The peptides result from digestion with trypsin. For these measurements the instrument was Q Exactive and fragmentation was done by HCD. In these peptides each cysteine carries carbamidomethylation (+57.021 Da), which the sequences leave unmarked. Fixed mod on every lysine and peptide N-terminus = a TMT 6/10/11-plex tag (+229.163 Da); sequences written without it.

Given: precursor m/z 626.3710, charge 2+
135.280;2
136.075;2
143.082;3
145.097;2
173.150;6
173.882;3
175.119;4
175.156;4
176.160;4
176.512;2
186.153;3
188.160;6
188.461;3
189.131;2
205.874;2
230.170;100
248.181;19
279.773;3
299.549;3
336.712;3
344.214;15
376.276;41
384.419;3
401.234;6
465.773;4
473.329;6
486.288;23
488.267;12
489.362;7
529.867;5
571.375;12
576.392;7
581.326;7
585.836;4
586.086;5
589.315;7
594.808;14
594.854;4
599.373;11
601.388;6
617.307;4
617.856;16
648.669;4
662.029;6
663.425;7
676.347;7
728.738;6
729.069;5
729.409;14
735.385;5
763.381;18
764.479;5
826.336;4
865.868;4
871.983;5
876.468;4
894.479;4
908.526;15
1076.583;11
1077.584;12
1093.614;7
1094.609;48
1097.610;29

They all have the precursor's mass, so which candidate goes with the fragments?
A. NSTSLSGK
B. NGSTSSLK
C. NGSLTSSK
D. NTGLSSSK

NGSTSSLK, labeled B.

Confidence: confident
Fragment matches: 376.276 [y1] | 489.362 [y2] | 576.392 [y3] | 663.425 [y4] | 764.479 [y5] | 908.526 [y7] | 344.214 [b1] | 401.234 [b2] | 488.267 [b3] | 589.315 [b4] | 676.347 [b5] | 763.381 [b6] | 876.468 [b7] | 735.385 [a6] | 617.856 [precursor-NH3^2+] | 230.170 [tag ion]